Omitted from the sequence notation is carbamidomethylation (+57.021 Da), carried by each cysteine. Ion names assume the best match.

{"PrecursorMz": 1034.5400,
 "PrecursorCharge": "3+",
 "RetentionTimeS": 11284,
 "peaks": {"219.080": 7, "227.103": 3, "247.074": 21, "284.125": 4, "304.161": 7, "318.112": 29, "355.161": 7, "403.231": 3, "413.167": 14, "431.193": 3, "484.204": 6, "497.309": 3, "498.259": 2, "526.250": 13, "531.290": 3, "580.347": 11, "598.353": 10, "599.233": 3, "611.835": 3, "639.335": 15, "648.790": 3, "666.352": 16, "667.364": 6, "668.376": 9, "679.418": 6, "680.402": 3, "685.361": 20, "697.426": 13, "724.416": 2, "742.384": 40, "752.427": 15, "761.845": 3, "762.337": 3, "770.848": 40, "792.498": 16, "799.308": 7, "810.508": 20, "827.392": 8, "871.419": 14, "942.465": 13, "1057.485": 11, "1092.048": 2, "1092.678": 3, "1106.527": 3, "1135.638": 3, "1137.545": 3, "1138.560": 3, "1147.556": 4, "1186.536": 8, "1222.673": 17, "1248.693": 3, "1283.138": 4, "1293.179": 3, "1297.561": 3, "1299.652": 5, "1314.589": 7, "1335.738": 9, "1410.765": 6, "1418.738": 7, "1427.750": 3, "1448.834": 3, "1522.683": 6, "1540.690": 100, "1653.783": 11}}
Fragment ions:
- 304.161: y2 +ER
- 403.231: y3 +V
- 531.290: y5 +GA
- 685.361: y7 +PG
- 742.384: y8 +G
- 871.419: y9 +E
- 942.465: y10 +A
- 1057.485: y11 +D
- 1186.536: y12 +E
- 1314.589: y13 +Q
- 1540.690: y15 +PE
- 770.848: y15++
- 1653.783: y16 +L
- 827.392: y16++
- 598.353: b6
- 697.426: b7 +V
- 810.508: b8 +L
- 1222.673: b12
- 1335.738: b13 +L
- 1448.834: b14 +L
- 1297.561: y13-NH3
- 648.790: y13-H2O++
- 1522.683: y15-H2O
- 761.845: y15-H2O++
- 762.337: y15-NH3++
- 1137.545: y22-H2O++
- 1293.179: y25-H2O++
- 580.347: b6-H2O
- 679.418: b7-H2O
- 680.402: b7-NH3
- 792.498: b8-H2O
- 227.103: int PE
- 284.125: int PGE
- 355.161: int PEQ
- 413.167: int PGEE
- 484.204: int PEQE
- 526.250: int PGEEL
- 599.233: int PEQED
- 639.335: int PGEELL
First choice: TVLGQVVLPGEELLLPEQEDAEGPGGAVER [very strong]
Calculated mass: 3100.5928 Da
Backbone bonds with an ion: 17 of 29
Source protein: Exosome complex component RRP40 (EXOSC3, Q9NQT5)
Residues: 22-51
Organism: Homo sapiens
Measured neutral mass: 3100.598 Da
Stretches of unproven order: T1-V6, P9-E12, P16-E17, P24-G25, G26-A27, E29-R30

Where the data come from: organism=Homo sapiens. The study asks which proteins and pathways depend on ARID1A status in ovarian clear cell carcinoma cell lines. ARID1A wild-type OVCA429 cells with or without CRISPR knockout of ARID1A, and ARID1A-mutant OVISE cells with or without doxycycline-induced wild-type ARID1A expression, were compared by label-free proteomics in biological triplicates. Recorded for this sample: material: cultured cells; medium: RPMI 1640 with 10% fetal calf serum. The enzyme used for digestion was trypsin. Acquired with HCD fragmentation.